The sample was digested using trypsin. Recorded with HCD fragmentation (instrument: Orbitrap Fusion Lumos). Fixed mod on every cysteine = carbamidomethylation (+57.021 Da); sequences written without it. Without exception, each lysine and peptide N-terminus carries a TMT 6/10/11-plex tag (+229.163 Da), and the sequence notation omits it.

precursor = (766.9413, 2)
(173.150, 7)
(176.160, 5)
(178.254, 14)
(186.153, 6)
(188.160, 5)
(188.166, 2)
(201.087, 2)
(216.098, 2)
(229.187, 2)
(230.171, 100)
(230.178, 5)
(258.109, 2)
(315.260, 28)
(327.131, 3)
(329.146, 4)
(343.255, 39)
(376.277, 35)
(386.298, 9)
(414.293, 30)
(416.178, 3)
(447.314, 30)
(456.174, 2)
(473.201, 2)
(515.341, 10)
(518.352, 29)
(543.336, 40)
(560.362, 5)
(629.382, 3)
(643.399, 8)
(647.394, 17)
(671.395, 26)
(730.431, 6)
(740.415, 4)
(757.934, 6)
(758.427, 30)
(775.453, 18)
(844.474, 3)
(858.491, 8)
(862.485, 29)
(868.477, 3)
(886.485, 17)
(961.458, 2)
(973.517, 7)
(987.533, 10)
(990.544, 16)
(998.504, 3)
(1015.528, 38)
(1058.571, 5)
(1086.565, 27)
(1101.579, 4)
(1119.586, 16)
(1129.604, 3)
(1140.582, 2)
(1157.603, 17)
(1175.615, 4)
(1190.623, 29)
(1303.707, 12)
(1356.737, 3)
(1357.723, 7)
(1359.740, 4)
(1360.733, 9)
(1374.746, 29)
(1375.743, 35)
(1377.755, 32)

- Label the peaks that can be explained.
  230.171 whole tag | 543.336 b3 | 343.255 b1 | 1015.528 b7 | 376.277 y1 | 447.314 y2 | 758.427 b5 | 414.293 b2 | 518.352 y3 | 862.485 y6 | 1190.623 y9 | 315.260 a1 | 1086.565 b8 | 671.395 b4 | 775.453 y5 | 647.394 y4 | 886.485 b6 | 1157.603 b9 | 990.544 y7 | 1119.586 y8 | 515.341 a3 | 987.533 a7 | 386.298 a2 | 858.491 a6 | 643.399 a4 | 973.517 y7-NH3 | 757.934 p-H2O(2+) | 730.431 a5 | 1058.571 a8 | 329.146 AEQ internal | 1101.579 y8-H2O | 740.415 b5-H2O | 416.178 AEQS internal | 844.474 y6-H2O | 1129.604 a9 | 998.504 b7-NH3 | 868.477 b6-H2O | 629.382 y4-H2O | 216.098 QS internal | 258.109 EQ internal | 201.087 AE internal | 473.201 EQSQ internal | 1140.582 b9-NH3

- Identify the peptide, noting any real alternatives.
  * LAEQSQEAAK (confidence 99%)

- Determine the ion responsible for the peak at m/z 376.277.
  The annotation at m/z 376.277 is y1, which stands for the last residue (K), charge 1+.